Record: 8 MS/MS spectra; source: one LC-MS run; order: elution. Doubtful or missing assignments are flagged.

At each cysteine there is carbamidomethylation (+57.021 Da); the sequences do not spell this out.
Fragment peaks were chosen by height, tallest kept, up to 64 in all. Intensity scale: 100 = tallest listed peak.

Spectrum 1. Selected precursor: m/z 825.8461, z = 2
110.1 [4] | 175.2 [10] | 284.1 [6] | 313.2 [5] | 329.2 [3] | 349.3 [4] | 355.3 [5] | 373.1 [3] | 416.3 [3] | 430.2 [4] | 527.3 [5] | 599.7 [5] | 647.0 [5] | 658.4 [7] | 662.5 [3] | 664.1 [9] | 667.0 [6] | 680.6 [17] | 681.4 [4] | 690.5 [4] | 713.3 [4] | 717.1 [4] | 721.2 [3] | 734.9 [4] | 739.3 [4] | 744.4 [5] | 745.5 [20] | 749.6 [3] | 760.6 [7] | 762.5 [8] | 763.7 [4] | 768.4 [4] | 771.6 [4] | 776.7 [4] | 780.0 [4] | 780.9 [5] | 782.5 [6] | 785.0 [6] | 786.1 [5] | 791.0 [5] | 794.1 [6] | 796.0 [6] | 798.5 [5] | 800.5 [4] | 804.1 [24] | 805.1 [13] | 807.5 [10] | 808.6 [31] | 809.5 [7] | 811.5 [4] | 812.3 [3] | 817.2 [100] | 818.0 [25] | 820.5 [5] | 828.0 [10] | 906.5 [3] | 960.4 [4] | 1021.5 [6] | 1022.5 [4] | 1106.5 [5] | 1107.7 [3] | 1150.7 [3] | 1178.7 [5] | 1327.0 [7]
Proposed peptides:
  AEGDQEDTN(+0.98)GANVSSR - 90%
  AEGDQEDTNGAN(+0.98)VSSR - 5%
Source protein: Uncharacterized protein (TGME49_287220, S8GQZ4)
Annotated peaks (best match):
- 817.2: p-H2O++
- 745.5: b7
- 175.2: y1
- 1021.5: y10
- 355.3: b4-H2O
- 690.5: y7
- 430.2: y4-H2O
- 1022.5: y10 13C
- 349.3: y3
- 1150.7: y11
- 906.5: y9
- 373.1: b4

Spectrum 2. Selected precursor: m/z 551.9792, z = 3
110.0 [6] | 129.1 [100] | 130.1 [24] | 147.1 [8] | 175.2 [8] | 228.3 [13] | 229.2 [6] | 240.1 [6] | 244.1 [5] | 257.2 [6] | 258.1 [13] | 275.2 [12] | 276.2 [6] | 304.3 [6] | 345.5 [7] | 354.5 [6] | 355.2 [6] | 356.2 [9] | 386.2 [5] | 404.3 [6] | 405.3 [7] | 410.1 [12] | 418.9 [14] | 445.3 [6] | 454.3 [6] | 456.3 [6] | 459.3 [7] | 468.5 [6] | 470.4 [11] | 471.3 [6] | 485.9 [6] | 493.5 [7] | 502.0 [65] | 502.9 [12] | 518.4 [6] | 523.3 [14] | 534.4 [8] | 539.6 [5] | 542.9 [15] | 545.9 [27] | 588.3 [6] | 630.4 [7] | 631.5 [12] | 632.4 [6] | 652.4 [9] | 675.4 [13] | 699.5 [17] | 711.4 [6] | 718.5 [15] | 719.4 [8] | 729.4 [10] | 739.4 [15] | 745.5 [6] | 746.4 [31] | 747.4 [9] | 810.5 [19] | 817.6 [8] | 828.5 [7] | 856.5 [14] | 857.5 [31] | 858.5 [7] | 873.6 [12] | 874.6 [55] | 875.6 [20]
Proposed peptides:
  RSLLHTQVSADAAKR picked at isotope +1 - 99%
Source protein: Uncharacterized protein (TGME49_250820, A0A125YIE5)
Annotated peaks:
- 129.1: a1
- 545.9: p-H2O+++
- 718.5: y7
- 418.9: b7++
- 631.5: y6
- 470.4: b4
- 719.4: y7 13C
- 175.2: y1
- 817.6: y8
- 445.3: y4
- 468.5: b8++
- 304.3: b5++
- 110.0: imm(H)
- 632.4: y6 13C
- 244.1: b2

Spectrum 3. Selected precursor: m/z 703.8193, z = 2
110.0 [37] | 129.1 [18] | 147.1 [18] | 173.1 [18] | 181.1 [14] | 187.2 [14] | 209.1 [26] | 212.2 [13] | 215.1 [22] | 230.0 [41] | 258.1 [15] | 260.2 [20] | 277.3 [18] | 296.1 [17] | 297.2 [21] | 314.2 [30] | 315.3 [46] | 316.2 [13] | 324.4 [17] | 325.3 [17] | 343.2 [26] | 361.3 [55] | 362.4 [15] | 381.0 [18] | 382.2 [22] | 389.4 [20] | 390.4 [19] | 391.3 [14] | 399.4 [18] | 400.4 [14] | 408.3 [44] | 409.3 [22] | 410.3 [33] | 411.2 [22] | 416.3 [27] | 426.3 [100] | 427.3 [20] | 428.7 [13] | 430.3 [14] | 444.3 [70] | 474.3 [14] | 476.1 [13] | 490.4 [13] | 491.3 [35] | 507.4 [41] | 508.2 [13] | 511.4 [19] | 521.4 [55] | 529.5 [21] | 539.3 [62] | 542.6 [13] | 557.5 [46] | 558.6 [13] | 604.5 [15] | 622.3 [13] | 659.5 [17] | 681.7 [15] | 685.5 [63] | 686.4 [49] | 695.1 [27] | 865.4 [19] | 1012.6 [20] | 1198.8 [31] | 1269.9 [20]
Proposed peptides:
  HADAFSGVN(+0.98)TSSGR - 95%
Source protein: Uncharacterized protein (TGME49_315510, A0A125YVR2)
Annotated peaks:
- 361.3: y7++
- 507.4: y5
- 1198.8: y12
- 695.1: p-H2O++
- 209.1: b2
- 215.1: y2-NH3
- 1012.6: y10
- 1269.9: y13
- 865.4: y9
- 324.4: b3
- 296.1: a3
- 181.1: a2
- 490.4: y5-NH3
- 542.6: y11++ or b5
- 508.2: y5 13C
- 622.3: y6

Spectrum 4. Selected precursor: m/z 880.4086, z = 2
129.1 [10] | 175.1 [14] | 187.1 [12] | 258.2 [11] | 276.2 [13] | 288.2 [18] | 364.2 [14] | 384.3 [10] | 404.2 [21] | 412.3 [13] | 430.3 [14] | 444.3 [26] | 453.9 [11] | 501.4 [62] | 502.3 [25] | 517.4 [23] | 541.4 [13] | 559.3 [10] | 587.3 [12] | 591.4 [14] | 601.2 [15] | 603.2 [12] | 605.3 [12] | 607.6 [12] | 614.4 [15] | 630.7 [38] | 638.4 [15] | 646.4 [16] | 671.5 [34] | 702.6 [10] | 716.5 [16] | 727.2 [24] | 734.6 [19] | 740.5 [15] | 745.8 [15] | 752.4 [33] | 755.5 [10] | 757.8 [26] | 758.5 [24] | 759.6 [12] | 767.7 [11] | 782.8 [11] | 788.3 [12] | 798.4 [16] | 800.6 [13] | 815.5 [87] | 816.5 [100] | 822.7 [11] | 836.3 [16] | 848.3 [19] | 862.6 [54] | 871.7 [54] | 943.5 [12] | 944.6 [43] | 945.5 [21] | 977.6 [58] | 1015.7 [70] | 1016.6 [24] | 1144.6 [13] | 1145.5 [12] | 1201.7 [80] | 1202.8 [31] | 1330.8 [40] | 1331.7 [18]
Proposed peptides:
  AATGEEGEAQ(+0.98)GSGLGPATR - 98%
Source protein: Ribosomal protein RPS14 (RPS14, A0A125YXW1)
Annotated peaks:
- 816.5: b9
- 815.5: y9
- 1201.7: y13
- 1015.7: y11
- 501.4: y5
- 871.7: p-H2O++
- 944.6: y10
- 1330.8: y14
- 671.5: y7
- 1202.8: y13 13C
- 444.3: y4
- 502.3: y5 13C
- 758.5: y8
- 1016.6: y11 13C
- 1331.7: y14 13C
- 798.4: b9-H2O
- 740.5: y8-H2O
- 614.4: y6
- 175.1: y1
- 430.3: b5
- 541.4: b6-H2O
- 276.2: y2
- 412.3: b5-H2O
- 1144.6: y12
- 759.6: y8 13C
- 1145.5: y12 13C
- 559.3: b6

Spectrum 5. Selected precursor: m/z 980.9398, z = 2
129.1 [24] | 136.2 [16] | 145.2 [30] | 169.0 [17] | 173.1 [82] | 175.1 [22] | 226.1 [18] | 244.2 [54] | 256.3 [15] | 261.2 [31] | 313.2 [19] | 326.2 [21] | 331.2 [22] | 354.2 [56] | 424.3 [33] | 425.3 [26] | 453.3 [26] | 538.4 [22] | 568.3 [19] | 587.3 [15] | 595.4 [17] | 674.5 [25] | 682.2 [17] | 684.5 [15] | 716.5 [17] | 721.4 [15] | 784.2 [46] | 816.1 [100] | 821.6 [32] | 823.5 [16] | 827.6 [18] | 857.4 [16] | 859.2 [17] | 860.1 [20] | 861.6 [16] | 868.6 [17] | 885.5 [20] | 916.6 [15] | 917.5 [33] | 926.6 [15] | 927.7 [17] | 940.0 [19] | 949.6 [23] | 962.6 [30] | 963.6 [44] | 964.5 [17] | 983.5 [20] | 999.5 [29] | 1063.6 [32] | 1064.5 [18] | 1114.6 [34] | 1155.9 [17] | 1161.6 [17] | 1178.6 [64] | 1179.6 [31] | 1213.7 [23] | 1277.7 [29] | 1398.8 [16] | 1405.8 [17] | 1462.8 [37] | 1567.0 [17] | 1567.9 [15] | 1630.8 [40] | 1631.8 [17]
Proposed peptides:
  TAASPAGGAVNN(+0.98)QM(+15.99)SYYNK - 55%
  TAASPAGGAVN(+0.98)NQM(+15.99)SYYNK - 35%
  TAASPAGGAVNNQ(+0.98)M(+15.99)SYYNK - 5%
Source protein: mRNA export protein (TGME49_272350, A0A125YTD6)
Annotated peaks (best match):
- 816.1: y15++
- 173.1: b2
- 1178.6: y9
- 244.2: b3
- 1630.8: y15
- 1462.8: y13
- 424.3: y3
- 821.6: y6
- 1179.6: y9 13C
- 261.2: y2
- 145.2: a2
- 1277.7: y10
- 674.5: y5
- 129.1: y1-H2O
- 949.6: y7
- 331.2: b4
- 538.4: b7-H2O
- 313.2: b4-H2O
- 226.1: b3-H2O
- 1064.5: y8
- 1405.8: y12
- 1631.8: y15 13C
- 1161.6: y9-NH3
- 595.4: b8-H2O
- 136.2: imm(Y)
- 587.3: y4
- 684.5: b9

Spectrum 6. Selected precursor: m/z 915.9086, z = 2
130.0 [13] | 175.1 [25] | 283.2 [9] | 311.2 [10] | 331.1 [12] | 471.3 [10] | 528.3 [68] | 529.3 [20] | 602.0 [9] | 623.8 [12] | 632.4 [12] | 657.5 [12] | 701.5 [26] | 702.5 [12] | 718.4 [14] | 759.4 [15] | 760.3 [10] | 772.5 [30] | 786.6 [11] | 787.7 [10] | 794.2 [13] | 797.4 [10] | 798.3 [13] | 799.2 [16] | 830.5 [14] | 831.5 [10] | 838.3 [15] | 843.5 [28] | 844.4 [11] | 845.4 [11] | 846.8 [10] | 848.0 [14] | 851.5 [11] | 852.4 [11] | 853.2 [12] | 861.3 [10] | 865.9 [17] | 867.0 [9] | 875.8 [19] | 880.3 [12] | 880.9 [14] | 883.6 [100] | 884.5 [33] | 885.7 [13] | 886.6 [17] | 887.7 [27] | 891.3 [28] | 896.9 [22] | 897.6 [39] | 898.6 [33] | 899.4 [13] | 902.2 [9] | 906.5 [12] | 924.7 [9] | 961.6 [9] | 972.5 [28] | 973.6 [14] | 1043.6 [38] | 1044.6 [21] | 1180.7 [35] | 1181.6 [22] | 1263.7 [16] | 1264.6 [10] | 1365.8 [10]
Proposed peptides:
  GLCATM(+15.99)HAEWEPQQR picked at isotope +1 - 99%
Source protein: Transmembrane protein (TGME49_213610, S8F907)
Annotated peaks:
- 528.3: y4
- 1043.6: y8
- 1180.7: y9
- 843.5: y6
- 972.5: y7
- 175.1: y1
- 1181.6: y9 13C
- 1044.6: y8 13C
- 529.3: y4 13C
- 759.4: a7
- 830.5: y13++ or a8
- 973.6: y7 13C
- 657.5: y5
- 331.1: b3
- 906.5: p-H2O++
- 844.4: y6 13C

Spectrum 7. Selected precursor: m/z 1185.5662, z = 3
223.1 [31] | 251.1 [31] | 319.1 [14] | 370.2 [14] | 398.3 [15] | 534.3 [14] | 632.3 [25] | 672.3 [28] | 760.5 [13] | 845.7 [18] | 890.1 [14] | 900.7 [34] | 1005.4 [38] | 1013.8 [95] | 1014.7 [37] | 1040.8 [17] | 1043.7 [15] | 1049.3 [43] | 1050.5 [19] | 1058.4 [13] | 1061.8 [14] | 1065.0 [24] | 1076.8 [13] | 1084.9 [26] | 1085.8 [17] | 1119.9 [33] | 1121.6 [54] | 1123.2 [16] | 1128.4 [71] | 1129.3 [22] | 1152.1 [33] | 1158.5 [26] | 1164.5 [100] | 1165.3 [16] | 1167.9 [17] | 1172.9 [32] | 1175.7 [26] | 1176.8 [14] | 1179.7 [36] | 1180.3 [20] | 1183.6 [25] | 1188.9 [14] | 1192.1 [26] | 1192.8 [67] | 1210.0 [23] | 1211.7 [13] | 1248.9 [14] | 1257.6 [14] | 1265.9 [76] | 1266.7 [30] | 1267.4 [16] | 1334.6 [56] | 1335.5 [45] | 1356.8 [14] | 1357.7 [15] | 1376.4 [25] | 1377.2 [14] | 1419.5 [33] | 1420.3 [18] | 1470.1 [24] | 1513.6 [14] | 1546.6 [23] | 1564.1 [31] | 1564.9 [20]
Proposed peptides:
  SYLTSTSM(+15.99)HFQSAAPSSQNRPGSLQNKPSESGR picked at isotope +1 - 60%
  SYLTSTSM(+15.99)HFQSAAPSSQNRPGSLQN(+0.98)KPSESGR - 15%
  SYLTSTSM(+15.99)HFQSAAPSSQN(+0.98)RPGSLQNKPSESGR - 5%
  another sequence or form - 20%
Source protein: Omega secalin, putative (TGME49_231960, S8EZU9)
Annotated peaks (best match):
- 1013.8: y19++
- 1265.9: y24++
- 1128.4: y22++
- 1334.6: y25++
- 1049.3: y20++
- 1179.7: p-H2O+++
- 900.7: b17++
- 251.1: b2
- 223.1: a2
- 1192.1: y23++
- 1084.9: y21++
- 632.3: y6
- 1357.7: y13 13C
- 319.1: y3
- 1356.8: y13
- 890.1: y25+++
- 534.3: b5-H2O
- 760.5: y7

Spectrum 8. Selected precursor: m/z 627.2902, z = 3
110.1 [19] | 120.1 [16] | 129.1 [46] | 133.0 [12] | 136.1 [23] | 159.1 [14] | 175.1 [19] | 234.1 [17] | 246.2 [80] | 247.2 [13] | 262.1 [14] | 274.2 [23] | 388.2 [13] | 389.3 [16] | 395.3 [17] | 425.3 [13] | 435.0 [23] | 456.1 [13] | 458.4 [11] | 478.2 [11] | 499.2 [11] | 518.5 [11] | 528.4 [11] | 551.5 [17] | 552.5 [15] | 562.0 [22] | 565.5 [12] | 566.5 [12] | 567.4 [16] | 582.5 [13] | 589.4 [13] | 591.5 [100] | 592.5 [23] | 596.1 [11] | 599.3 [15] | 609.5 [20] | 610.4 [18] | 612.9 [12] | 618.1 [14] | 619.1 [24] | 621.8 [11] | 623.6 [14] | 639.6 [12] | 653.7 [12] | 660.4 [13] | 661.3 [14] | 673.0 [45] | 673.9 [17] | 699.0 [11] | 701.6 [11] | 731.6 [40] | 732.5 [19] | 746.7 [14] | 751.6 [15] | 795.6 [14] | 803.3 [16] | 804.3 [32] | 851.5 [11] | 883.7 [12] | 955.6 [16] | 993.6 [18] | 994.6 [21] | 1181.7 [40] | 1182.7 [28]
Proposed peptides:
  CLNFYPESHAAATQNR picked at isotope +1 - 99%
Source protein: CLU central domain-containing protein (TGME49_298010, S8FEI7)
Annotated peaks:
- 591.5: y11++
- 246.2: a2
- 673.0: y12++
- 731.6: y7
- 1181.7: y11
- 1182.7: y11 13C
- 435.0: y8++
- 274.2: b2
- 136.1: imm(Y)
- 732.5: y7 13C
- 110.1: imm(H)
- 175.1: y1
- 803.3: y14++
- 120.1: imm(F)
- 955.6: y9
- 746.7: y13++
- 388.2: b3
- 660.4: y6
- 589.4: y5
- 133.0: a1
- 518.5: y4
- 478.2: y9++

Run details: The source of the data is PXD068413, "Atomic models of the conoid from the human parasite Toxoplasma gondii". Organism: Toxoplasma gondii. Peptides were produced with trypsin as the protease. The spectra were recorded on Orbitrap Eclipse. Fragment masses are of low resolution, good to about 0.5 m/z.